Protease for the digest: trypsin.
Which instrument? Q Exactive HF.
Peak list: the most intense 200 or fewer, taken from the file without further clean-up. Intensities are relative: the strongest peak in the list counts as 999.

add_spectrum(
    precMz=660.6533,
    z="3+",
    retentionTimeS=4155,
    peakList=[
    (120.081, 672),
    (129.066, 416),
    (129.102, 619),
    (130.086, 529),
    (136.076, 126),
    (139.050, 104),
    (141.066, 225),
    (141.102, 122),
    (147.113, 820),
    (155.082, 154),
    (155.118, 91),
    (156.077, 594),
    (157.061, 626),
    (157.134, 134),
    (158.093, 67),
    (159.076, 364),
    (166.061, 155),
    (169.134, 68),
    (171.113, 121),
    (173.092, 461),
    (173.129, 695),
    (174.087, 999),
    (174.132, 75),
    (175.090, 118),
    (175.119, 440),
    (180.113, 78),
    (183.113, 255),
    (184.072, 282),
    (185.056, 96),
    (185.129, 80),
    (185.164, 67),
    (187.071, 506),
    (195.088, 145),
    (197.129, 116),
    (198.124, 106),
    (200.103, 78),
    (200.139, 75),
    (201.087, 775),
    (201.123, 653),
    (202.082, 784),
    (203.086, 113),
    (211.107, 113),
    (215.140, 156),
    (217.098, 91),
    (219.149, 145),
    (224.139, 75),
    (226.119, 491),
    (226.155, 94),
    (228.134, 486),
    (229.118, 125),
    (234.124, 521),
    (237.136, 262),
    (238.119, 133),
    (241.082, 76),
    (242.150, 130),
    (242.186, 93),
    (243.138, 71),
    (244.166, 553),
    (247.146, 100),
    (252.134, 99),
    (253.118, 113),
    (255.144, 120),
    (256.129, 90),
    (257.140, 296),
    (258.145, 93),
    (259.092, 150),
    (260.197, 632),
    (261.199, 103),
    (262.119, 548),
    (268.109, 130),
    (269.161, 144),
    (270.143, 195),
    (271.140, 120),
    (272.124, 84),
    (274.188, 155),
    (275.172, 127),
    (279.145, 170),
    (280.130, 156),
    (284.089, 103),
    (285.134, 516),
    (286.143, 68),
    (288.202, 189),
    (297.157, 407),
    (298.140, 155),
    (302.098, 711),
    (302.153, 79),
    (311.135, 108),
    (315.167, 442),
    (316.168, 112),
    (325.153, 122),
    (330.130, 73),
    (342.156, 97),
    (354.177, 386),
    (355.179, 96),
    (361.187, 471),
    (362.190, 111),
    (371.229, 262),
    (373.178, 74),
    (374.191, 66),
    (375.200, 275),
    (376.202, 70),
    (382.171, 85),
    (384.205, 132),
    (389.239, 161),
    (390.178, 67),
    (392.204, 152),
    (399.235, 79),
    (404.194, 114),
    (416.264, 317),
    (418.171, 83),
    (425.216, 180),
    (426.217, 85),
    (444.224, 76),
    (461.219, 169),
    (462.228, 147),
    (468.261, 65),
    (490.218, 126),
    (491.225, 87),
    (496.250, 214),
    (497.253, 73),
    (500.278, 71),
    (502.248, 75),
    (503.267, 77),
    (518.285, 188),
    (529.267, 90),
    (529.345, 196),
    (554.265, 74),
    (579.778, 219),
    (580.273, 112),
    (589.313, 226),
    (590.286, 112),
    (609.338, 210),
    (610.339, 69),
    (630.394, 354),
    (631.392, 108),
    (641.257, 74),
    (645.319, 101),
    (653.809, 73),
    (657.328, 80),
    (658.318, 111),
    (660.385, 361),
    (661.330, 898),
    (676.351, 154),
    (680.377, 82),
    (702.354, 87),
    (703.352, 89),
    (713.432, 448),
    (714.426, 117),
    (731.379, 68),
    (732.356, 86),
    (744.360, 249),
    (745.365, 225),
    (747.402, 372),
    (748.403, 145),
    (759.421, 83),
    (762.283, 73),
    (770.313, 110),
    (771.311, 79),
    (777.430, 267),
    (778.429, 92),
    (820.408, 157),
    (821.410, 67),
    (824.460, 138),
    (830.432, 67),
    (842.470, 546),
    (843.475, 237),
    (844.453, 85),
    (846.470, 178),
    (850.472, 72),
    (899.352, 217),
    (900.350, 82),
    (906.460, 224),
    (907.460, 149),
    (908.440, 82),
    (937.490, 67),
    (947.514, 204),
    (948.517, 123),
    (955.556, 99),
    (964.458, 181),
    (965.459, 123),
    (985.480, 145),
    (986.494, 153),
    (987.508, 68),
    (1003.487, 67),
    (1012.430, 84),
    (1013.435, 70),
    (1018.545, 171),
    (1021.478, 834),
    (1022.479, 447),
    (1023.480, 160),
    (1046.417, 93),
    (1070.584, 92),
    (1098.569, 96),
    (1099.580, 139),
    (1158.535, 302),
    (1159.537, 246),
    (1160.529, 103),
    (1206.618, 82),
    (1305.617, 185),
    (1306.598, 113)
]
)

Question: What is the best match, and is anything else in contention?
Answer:
  NSLNFVFHGGSGSSAEEIK (secure)

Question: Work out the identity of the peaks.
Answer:
immonium F 120.081
y1-H2O 129.102
y1-NH3 130.086
y1 147.113
a2 174.087
a2 13C 175.090
b2-H2O 184.072
b2-NH3 185.056
b2 202.082
b2 13C 203.086
y2-H2O 242.186
y2 260.197
y2 13C 261.199
b3-H2O 297.157
b3-NH3 298.140
b3 315.167
b3 13C 316.168
int. AEE 330.130
int. FHG 342.156
int. NFV 361.187
int. NFV 13C 362.190
y3-H2O 371.229
int. LNF 375.200
int. LNF 13C 376.202
int. VFH 384.205
y3 389.239
y4-H2O 500.278
y4 518.285
y12²⁺ 579.778
y5 589.313
b6-H2O 657.328
b6-NH3 658.318
y6 676.351
y8 820.408
y8 13C 821.410
y10 964.458
y10 13C 965.459
y11 1021.478
y11 13C 1022.479
y11 13C2 1023.480
y12 1158.535
y12 13C 1159.537
y13 1305.617

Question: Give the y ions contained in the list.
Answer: y1, y2, y3, y4, y5, y6, y8, y10, y11, y12 and y13.

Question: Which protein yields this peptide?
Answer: Fructose-bisphosphate aldolase (fbaA, B4EUH9, Proteus mirabilis), residues 258 to 276.